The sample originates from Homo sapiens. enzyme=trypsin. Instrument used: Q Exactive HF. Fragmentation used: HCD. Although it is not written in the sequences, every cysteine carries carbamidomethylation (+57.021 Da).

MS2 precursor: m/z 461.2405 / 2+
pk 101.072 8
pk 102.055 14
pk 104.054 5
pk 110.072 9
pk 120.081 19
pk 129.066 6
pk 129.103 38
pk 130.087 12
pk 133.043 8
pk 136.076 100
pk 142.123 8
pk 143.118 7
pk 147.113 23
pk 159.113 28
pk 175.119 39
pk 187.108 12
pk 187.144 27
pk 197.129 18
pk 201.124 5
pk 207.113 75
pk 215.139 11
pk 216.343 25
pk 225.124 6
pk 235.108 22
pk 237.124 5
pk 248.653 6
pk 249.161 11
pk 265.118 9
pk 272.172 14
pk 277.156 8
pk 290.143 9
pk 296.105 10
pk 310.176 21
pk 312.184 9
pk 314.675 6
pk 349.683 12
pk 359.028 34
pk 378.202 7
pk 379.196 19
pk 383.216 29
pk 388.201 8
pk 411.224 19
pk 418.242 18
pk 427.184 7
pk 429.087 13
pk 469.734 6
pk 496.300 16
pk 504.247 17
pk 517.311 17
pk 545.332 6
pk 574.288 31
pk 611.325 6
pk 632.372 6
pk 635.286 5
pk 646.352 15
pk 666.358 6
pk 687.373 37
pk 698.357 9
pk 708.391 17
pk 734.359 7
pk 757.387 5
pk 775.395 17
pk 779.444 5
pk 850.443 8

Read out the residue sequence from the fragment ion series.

Neutral mass 920.466 Da (precursor m/z 461.2405, 2+).

The y ions, taken from the C-terminus, build up from water plus a proton (19.018):
y1 147.113: +128.095 = K
y2 310.176: +163.063 = Y
y3 411.224: +101.048 = T
y4 574.288: +163.064 = Y
y5 687.373: +113.085 = L/I
y6 850.443: +163.070 = Y
Step from the last y ion to MH+: 71.03 = A

The sequence assigned to this spectrum is AYIYTYK, and its computed mass is 920.464 Da. The ladders do not distinguish L from I.

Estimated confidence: 99%
Annotated peaks:
- 129.103: y1-H2O
- 130.087: y1-NH3
- 136.076: imm Y
- 147.113: y1
- 207.113: a2
- 235.108: b2
- 310.176: y2
- 378.202: int IYT
- 411.224: y3
- 574.288: y4
- 687.373: y5
- 850.443: y6